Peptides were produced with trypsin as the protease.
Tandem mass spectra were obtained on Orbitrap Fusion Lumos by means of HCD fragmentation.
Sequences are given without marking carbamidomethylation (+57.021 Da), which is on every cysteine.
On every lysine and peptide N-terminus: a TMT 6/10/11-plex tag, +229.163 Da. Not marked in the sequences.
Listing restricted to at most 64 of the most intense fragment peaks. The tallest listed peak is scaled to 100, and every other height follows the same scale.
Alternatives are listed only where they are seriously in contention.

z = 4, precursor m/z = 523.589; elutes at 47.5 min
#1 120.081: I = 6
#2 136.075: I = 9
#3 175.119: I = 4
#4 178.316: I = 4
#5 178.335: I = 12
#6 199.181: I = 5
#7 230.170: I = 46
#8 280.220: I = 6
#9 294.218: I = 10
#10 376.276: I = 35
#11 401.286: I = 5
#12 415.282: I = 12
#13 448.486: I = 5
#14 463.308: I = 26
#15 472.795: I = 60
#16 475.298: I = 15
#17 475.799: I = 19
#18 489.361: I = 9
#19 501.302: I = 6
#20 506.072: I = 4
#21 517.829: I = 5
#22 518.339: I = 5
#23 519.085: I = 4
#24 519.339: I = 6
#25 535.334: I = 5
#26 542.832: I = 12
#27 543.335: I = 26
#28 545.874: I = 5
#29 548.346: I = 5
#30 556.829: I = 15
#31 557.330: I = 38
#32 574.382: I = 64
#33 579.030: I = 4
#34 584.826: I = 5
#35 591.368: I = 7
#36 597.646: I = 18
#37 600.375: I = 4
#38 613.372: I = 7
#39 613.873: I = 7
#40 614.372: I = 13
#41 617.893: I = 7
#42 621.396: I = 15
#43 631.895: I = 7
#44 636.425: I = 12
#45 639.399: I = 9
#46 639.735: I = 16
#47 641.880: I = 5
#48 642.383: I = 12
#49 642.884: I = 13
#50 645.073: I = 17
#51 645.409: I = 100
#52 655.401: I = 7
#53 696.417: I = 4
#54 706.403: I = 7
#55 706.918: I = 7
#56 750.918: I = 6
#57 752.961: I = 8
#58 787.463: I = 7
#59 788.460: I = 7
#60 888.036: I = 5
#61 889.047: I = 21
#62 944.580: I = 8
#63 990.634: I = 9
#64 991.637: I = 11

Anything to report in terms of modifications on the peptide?
None.

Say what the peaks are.
376.276 y1 +K, 489.361 y2 +L, 636.425 y3 +F, 545.874 y5(2+) +PK, 574.382 y6(2+) +G, 631.895 y7(2+) +D, 696.417 y8(2+) +E, 752.961 y9(2+) +L, 294.218 b1(2+) +K, 415.282 b3(2+) +LE, 944.580 b4 +D, 472.795 b4(2+), 501.302 b5(2+) +G, 519.085 precursor-18(4+), 519.339 precursor-17(4+), 120.081 F immonium, 230.170 whole tag

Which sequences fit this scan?
KLEDGPKFLK - firm, 99%

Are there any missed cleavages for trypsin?
Cleavage was missed after K1 and K7, for a total of 2.

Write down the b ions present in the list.
b1, b3, b4 and b5.

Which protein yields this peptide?
Elongation factor 1-alpha 1 (EEF1A1, P68104), residues 386 to 395 (shared; other genes: 1).

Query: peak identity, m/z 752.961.
m/z 752.961 is labelled y9(2+), which refers to the last 9 residues (LEDGPKFLK), charge 2+.